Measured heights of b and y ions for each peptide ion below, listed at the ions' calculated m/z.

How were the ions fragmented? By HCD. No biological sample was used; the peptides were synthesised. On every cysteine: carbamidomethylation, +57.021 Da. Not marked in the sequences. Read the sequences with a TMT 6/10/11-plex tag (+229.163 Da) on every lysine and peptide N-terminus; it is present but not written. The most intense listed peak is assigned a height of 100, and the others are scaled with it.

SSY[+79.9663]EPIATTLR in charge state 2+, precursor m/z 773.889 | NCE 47
[175.119,100] (y1)
[288.203,21] (y2)
[317.202,37] (b1)
[389.251,15] (y3)
[404.234,34] (b2)
[490.298,11] (y4)
[561.336,21] (y5)
[647.264,21] (b3)
[674.420,3] (y6)
[771.472,28] (y7)
[776.307,78] (b4)
[873.359,10] (b5)
[900.515,3] (y8)
[986.443,7] (b6)

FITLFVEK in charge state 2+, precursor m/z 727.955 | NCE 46
[376.276,34] (y1)
[377.239,100] (b1)
[490.323,43] (b2)
[505.318,24] (y2)
[591.370,55] (b3)
[604.387,15] (y3)
[704.454,24] (b4)
[751.455,13] (y4)
[851.523,11] (b5)
[864.539,4] (y5)
[950.591,2] (b6)
[965.587,4] (y6)
[1078.671,1] (y7)
[1079.634,1] (b7)

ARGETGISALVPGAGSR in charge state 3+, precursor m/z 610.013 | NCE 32
[175.119,4] (y1)
[229.158,1] (b2^2)
[272.646,33] (y6^2)
[319.172,1] (y3)
[322.190,5] (b4^2)
[372.714,2] (b5^2)
[390.210,2] (y4)
[401.224,4] (b6^2)
[447.231,7] (y5)
[457.766,10] (b7^2)
[501.283,19] (b8^2)
[536.801,56] (b9^2)
[544.284,100] (y6)
[593.343,96] (b10^2)
[642.877,54] (b11^2)
[643.372,35] (b4)
[756.436,7] (y8)
[801.442,1] (b6)
[827.473,4] (y9)
[914.505,6] (y10)
[1072.595,4] (b9)
[1185.659,5] (y13)
[1284.747,3] (b11)

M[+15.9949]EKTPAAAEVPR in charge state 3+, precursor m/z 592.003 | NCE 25
[175.119,7] (y1)
[272.172,7] (y2)
[371.240,60] (y3)
[432.257,13] (b3^2)
[482.781,33] (b4^2)
[634.880,20] (y10^2)
[637.863,13] (b8^2)
[699.401,13] (y11^2)
[702.384,100] (b9^2)
[751.918,40] (b10^2)
[800.444,7] (b11^2)
[810.447,73] (y8)

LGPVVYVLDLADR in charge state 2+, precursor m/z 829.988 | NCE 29
[175.119,72] (y1)
[343.254,60] (b1)
[361.183,2] (y3)
[400.276,35] (b2)
[474.267,100] (y4)
[589.294,3] (y5)
[596.397,13] (b4)
[695.465,28] (b5)
[702.378,6] (y6)
[801.446,11] (y7)
[858.529,17] (b6)
[957.597,16] (b7)
[964.510,16] (y8)
[1063.578,10] (y9)
[1070.681,8] (b8)
[1185.708,70] (b9)
[1259.699,26] (y11)
[1298.792,4] (b10)
[1316.721,59] (y12)
[1369.829,2] (b11)
[1484.856,46] (b12)